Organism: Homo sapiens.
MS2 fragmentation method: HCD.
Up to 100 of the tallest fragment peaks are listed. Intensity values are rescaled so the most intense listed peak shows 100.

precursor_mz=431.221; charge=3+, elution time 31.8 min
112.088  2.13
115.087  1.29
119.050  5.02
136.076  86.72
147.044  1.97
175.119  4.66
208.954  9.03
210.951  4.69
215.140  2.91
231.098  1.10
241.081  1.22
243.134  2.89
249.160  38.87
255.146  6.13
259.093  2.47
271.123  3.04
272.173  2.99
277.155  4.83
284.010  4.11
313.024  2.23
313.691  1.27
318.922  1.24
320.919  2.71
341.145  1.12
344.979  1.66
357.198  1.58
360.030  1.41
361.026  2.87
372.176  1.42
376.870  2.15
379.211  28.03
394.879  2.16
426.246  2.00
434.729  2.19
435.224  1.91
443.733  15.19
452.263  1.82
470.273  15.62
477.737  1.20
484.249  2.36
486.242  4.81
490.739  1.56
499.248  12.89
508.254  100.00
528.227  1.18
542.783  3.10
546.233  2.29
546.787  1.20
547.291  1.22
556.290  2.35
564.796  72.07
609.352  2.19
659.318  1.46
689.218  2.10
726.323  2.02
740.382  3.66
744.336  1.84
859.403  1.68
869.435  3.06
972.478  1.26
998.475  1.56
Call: YLEEMRPTPR
Confidence in the match: very strong
Next best: nothing close
Intensity explained: 84% | Bond coverage: 8 of 9 | From protein: Maleylacetoacetate isomerase (GSTZ1, O43708) | Protein positions: 78-87 | Species: Homo sapiens | Order not shown by the fragments: P7-T8
Ions assigned: {"175.119": "y(1)", "272.173": "y(2)", "470.273": "y(4)", "313.691": "y(5)++", "379.211": "y(6)++", "443.733": "y(7)++", "508.254": "y(8)++", "564.796": "y(9)++", "277.155": "b(2)", "255.146": "y(2)-NH3", "452.263": "y(4)-H2O", "609.352": "y(5)-NH3", "740.382": "y(6)-NH3", "869.435": "y(7)-NH3", "434.729": "y(7)-H2O++", "435.224": "y(7)-NH3++", "998.475": "y(8)-NH3", "499.248": "y(8)-H2O++", "249.160": "a(2)", "215.140": "LE-CO internal", "231.098": "EE-CO internal", "241.081": "EE-H2O internal", "243.134": "LE internal", "259.093": "EE internal", "372.176": "LEE internal", "546.233": "EEMR internal", "112.088": "imm R-NH3", "136.076": "imm Y"}